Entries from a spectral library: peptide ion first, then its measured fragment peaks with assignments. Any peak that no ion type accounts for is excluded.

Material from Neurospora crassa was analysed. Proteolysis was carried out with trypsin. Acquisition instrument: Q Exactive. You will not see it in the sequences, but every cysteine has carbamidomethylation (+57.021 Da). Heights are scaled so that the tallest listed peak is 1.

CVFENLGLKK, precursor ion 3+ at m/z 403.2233
102.06 | 0.06 "immonium E"
120.08 | 1.00 "immonium F"
129.10 | 0.54 "y1-H2O"
130.09 | 0.12 "y1-NH3"
133.04 | 0.13 "a1"
147.11 | 0.20 "y1"
232.11 | 0.39 "a2"
260.11 | 0.13 "b2"
275.21 | 0.12 "y2"
285.16 | 0.06 "internal NLG"
391.16 | 0.06 "internal FEN"
407.18 | 0.07 "b3"
445.32 | 0.16 "y4"
558.40 | 0.04 "y5"
672.44 | 0.07 "y6"
Probability: 0.99

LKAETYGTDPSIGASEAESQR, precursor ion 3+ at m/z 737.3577
101.07 | 0.04 "immonium Q"
136.08 | 0.26 "immonium Y"
157.10 | 0.04 "internal PS-CO"
167.08 | 0.07 "internal PS-H2O"
171.11 | 0.05 "internal IG"
173.13 | 0.05 "internal SI-CO"
175.12 | 0.25 "y1"
185.09 | 0.12 "internal PS"
201.12 | 0.07 "internal SI"
216.10 | 0.05 "internal SQ"
217.08 | 0.07 "internal TD"
242.19 | 0.05 "b2"
390.21 | 0.27 "y3"
519.26 | 0.24 "y4"
590.29 | 0.51 "y5"
719.33 | 0.23 "y6"
788.36 | 0.04 "y7-H2O"
806.36 | 0.52 "y7"
877.40 | 0.23 "y8"
917.41 | 0.05 "y9-NH3"
934.42 | 1.00 "y9"
979.49 | 0.23 "b9"
1047.50 | 0.15 "y10"
1145.55 | 0.07 "b11-H2O"
1146.51 | 0.04 "b11-NH3"
1163.54 | 0.06 "b11"
1213.60 | 0.08 "y12-H2O"
Probability: 0.98

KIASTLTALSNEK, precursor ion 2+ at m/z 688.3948
101.11 | 0.06 "a1"
102.06 | 0.05 "immonium E"
129.10 | 1.00 "y1-H2O"
130.09 | 0.09 "y1-NH3"
147.11 | 0.15 "y1"
214.19 | 0.05 "a2"
224.18 | 0.06 "b2-H2O"
258.15 | 0.06 "y2-H2O"
276.16 | 0.04 "y2"
313.22 | 0.03 "b3"
390.20 | 0.05 "y3"
477.23 | 0.14 "y4"
590.32 | 0.07 "y5"
661.35 | 0.07 "y6"
762.40 | 0.09 "y7"
875.49 | 0.05 "y8"
1063.57 | 0.07 "y10"
1134.60 | 0.16 "y11"
1247.68 | 0.05 "y12"
Probability: 0.99

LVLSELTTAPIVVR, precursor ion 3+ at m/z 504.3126
102.06 | 0.09 "immonium E"
112.09 | 0.07 "immonium R-NH3"
158.09 | 0.10 "y1-NH3"
175.12 | 0.58 "y1"
185.16 | 0.71 "a2"
213.16 | 0.37 "b2"
257.16 | 0.10 "y2-NH3"
274.19 | 0.07 "y2"
292.20 | 0.23 "y5++"
310.21 | 0.15 "internal PIV"
312.15 | 0.16 "internal LSE-H2O"
330.17 | 0.12 "internal LSE"
356.23 | 0.07 "y3-NH3"
373.26 | 0.26 "y3"
443.25 | 0.08 "internal LSEL"
486.34 | 0.21 "y4"
583.39 | 1.00 "y5"
654.43 | 0.15 "y6"
755.48 | 0.22 "y7"
856.53 | 0.11 "y8"
Probability: 0.99

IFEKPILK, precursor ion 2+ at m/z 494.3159
102.06 | 0.16 "immonium E"
120.08 | 0.81 "immonium F"
129.10 | 1.00 "y1-H2O"
130.09 | 0.41 "y1-NH3"
147.11 | 0.52 "y1"
233.16 | 0.32 "a2"
260.20 | 0.37 "y2"
261.16 | 0.10 "b2"
324.23 | 0.17 "internal PIL"
339.24 | 0.07 "internal KPI"
437.77 | 0.08 "y7++"
452.33 | 0.09 "y4-H2O"
470.33 | 0.47 "y4"
598.43 | 0.11 "y5"
727.47 | 0.16 "y6"
874.54 | 0.14 "y7"
Probability: 0.99